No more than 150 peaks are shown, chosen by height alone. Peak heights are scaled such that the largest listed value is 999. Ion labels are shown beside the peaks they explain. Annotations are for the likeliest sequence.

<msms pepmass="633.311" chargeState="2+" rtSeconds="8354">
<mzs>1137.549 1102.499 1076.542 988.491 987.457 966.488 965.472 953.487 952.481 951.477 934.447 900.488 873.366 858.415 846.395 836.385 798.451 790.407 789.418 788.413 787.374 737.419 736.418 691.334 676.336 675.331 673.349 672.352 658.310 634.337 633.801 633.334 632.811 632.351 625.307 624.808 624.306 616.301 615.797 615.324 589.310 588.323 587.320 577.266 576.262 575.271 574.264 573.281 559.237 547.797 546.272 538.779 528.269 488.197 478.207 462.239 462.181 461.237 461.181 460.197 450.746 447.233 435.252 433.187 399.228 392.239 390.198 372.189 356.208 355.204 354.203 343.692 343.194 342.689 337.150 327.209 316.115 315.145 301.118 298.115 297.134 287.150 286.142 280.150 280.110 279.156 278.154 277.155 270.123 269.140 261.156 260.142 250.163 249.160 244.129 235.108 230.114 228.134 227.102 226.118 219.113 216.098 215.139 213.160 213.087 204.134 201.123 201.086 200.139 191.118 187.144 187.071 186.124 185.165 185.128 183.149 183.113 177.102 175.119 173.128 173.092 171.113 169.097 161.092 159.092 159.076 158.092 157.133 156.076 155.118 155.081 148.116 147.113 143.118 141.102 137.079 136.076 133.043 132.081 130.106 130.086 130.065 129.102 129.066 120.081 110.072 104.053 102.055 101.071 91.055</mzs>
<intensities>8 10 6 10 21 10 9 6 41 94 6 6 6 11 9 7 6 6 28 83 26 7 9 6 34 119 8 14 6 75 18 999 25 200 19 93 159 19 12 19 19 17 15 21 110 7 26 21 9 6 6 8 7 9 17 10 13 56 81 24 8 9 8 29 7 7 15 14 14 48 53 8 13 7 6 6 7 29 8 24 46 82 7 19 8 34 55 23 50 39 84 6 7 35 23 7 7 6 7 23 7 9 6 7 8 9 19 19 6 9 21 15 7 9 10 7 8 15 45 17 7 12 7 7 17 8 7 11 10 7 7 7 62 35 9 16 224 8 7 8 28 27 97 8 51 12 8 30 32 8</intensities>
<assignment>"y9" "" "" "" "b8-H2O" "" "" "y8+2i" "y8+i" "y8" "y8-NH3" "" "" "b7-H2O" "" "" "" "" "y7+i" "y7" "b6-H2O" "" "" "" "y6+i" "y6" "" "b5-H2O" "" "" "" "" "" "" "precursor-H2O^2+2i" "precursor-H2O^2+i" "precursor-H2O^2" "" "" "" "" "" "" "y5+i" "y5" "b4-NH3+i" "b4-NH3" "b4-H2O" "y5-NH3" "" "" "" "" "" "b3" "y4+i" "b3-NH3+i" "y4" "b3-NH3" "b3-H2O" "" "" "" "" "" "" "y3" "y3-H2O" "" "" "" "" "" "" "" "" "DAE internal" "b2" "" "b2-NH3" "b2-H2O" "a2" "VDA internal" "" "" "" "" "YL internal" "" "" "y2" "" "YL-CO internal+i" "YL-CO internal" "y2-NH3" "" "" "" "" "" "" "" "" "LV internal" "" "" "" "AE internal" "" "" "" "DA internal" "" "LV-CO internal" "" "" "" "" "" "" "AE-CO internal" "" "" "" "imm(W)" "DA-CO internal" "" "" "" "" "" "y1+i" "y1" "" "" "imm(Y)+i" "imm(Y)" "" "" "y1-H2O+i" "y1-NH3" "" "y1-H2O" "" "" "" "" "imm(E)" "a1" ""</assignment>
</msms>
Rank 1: QWYLVDAENK
Probability: 0.99
Formula: C58H84N14O18; Theoretical neutral mass: 1264.6088 Da; Cleavages seen: 9 of 9; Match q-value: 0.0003; Observed mass: 1264.607 Da; Residues the ladder does not order: none

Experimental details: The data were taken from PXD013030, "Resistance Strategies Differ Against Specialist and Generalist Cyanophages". Sample conditions: organism: Synechococcus; treatment: cyanophage infection. For digestion, trypsin was used. Instrument: Q Exactive, HCD.